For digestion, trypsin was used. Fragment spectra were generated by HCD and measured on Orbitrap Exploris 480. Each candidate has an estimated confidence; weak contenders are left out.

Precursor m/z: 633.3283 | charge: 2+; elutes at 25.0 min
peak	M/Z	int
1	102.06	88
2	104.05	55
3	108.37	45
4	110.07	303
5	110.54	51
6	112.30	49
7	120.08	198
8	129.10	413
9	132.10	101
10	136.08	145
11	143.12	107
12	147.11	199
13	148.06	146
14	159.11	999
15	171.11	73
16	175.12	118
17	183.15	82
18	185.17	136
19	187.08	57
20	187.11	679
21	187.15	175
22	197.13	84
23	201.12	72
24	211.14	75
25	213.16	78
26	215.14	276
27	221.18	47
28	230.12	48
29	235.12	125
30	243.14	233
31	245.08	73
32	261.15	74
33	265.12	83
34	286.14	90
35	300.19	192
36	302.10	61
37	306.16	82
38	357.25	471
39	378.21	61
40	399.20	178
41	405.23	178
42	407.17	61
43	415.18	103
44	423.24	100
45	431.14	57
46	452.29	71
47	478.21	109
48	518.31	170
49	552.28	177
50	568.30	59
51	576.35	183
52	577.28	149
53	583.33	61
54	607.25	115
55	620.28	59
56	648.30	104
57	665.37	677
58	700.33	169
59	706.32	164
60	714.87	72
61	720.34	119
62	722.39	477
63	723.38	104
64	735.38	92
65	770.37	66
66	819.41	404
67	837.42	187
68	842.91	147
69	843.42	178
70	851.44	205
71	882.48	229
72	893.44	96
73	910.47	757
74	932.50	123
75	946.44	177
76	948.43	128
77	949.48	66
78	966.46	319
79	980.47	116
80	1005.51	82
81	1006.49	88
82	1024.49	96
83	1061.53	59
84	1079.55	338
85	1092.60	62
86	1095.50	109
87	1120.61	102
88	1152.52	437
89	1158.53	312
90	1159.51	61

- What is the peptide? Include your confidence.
  SVLEGDPHAVLE - 99%

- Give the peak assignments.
  102.06  imm E
110.07  imm H
148.06  y1
159.11  a2
187.11  b2
243.14  y2-H2O
261.15  y2
300.19  b3
302.10  internal-EGD
306.16  internal-PHA
405.23  internal-PHAV
407.17  internal-GDPH
415.18  internal-LEGD
518.31  internal-PHAVL
665.37  y6
819.41  y8-H2O
837.42  y8
966.46  y9
1005.51  b10
1061.53  y10-H2O
1079.55  y10

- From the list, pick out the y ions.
  y1, y2, y6, y8, y9 and y10.

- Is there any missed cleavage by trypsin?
  Count: 0.